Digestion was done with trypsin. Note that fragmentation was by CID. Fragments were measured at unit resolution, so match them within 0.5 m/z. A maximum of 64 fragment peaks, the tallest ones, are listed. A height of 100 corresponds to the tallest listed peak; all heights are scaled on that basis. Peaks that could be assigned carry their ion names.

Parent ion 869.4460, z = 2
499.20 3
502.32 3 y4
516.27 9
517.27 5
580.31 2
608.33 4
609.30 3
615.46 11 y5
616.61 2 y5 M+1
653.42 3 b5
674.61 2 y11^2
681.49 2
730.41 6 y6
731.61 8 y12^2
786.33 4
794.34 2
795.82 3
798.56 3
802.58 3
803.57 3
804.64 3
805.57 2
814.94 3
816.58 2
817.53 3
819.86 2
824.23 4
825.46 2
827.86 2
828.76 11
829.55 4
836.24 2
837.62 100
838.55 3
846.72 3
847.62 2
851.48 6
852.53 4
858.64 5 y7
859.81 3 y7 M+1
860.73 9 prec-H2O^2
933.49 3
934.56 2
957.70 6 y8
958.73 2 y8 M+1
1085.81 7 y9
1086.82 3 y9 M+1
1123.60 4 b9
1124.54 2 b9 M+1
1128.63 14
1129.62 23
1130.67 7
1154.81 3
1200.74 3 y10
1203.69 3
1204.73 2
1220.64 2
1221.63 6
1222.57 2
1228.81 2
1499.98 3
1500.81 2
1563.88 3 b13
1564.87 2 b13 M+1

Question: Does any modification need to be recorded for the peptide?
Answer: Yes, this peptide has oxidation on M1.

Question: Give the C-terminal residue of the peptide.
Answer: R, arginine.

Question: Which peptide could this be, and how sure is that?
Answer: M(+15.99)ENFDKVKDIIVDR
ID confidence: 99%